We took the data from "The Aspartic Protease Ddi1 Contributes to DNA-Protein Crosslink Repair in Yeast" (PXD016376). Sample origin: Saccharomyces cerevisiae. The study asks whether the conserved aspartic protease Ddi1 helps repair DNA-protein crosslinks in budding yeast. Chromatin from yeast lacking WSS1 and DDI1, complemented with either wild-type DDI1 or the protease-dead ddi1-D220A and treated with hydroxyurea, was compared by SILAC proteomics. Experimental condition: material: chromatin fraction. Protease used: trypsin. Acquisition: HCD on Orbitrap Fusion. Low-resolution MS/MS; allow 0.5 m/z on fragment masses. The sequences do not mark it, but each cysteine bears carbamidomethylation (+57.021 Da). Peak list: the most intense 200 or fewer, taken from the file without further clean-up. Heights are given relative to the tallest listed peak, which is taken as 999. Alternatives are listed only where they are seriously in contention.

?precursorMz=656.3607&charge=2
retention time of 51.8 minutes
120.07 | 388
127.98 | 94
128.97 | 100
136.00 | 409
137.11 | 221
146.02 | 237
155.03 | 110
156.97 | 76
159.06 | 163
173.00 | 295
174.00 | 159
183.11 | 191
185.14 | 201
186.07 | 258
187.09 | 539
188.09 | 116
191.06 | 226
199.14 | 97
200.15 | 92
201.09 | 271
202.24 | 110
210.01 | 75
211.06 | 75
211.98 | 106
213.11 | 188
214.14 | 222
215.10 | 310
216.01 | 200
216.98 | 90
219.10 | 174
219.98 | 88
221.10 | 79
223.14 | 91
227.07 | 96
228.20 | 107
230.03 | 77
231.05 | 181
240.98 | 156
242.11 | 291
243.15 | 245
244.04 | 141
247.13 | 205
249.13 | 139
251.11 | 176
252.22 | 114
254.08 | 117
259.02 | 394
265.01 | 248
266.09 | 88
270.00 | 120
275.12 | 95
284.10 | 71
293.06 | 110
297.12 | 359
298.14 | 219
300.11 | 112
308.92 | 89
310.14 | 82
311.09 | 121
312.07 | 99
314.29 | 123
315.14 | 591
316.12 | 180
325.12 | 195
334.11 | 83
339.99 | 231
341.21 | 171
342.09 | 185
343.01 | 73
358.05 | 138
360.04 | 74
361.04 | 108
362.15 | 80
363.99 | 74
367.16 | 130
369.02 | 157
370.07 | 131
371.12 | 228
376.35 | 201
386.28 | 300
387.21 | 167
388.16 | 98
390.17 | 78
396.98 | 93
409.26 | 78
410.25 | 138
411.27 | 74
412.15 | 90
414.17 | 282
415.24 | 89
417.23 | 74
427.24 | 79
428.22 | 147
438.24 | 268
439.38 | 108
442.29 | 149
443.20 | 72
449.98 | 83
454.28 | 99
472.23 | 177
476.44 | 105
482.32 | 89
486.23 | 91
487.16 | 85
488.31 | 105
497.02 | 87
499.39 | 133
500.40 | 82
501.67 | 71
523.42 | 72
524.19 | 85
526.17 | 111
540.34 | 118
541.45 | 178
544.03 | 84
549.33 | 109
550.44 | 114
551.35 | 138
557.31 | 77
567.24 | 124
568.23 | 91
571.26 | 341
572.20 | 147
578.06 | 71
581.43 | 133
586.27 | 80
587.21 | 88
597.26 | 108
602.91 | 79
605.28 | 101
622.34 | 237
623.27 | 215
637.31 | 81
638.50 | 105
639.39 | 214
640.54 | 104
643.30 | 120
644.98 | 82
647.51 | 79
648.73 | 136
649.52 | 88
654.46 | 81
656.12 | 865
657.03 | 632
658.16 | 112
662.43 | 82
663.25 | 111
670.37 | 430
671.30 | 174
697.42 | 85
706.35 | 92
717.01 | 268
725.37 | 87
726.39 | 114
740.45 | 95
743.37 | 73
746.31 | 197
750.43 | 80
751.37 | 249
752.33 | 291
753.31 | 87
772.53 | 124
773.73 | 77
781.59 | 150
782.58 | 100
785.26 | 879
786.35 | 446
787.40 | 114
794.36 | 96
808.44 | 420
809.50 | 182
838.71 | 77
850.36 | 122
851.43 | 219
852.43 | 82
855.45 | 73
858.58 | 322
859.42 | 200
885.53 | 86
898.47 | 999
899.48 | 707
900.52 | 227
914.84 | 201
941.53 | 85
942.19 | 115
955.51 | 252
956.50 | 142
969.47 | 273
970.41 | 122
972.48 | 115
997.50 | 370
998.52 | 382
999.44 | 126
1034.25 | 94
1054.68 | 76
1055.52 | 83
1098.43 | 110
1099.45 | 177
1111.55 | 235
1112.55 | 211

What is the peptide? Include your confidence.
1) VTNVLDVVTEGR(+10) (0.99)

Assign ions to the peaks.
y(8) = 898.47, y(7) = 785.26, y(8) 13C = 899.48, b(3) = 315.14, y(7) 13C = 786.35, y(6) = 670.37, y(9) = 997.50, b(3)-H2O = 297.12, y(5) = 571.26, y(2) = 242.11, b(4) = 414.17, b(2) = 201.09, y(10) = 1111.55, y(3) = 371.12, y(1) = 185.14, b(2)-H2O = 183.11, y(4) = 472.23, y(6) 13C = 671.30, y(5) 13C = 572.20, b(4) 13C = 415.24, b(9) = 941.53, precursor-H2O++ = 647.51

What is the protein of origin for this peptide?
Protein LSM12 (LSM12, P38828), residues 15 to 26.

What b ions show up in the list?
b2, b3, b4 and b9.

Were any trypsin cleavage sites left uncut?
Missed sites: 0.

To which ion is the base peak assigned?
m/z: 898.47 | Ion: y(8) | Description: the last 8 residues (LDVVTEGR), charge 1+